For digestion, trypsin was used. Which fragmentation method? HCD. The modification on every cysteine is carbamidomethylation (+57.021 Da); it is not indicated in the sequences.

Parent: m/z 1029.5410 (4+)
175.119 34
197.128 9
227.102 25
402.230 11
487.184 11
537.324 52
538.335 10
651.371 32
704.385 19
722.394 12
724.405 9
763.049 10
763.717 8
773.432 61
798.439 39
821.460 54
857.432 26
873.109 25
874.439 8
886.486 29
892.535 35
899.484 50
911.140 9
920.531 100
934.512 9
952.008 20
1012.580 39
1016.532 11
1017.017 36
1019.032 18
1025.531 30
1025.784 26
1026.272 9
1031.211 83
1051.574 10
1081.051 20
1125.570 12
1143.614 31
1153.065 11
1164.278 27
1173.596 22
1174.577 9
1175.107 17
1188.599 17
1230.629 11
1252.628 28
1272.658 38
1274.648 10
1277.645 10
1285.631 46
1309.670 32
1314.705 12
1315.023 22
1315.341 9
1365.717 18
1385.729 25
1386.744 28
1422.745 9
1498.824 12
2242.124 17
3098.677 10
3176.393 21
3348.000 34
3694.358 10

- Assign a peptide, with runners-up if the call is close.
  {"GAFPPRGPRPVQSVVPEMEESGAQLLLEMLTFNPHKR": "almost certain"}

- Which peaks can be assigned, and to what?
  y1	175.12
int PV	197.13
int PE	227.10
int PEME	487.18
y4	537.32
y5	651.37
b15^2	773.43
y6	798.44
y22^3	857.43
b25^3	873.11
b17^2	886.49
y7	899.48
y16^2	934.51
b18^2	952.01
y8	1012.58
b19^2	1016.53
b20^2	1081.05
y9	1143.61
b22^2	1153.07
b23^2	1188.60
b24^2	1252.63
y10	1272.66
y22^2	1285.63
b26^2	1365.72
y11	1385.73
y12	1498.82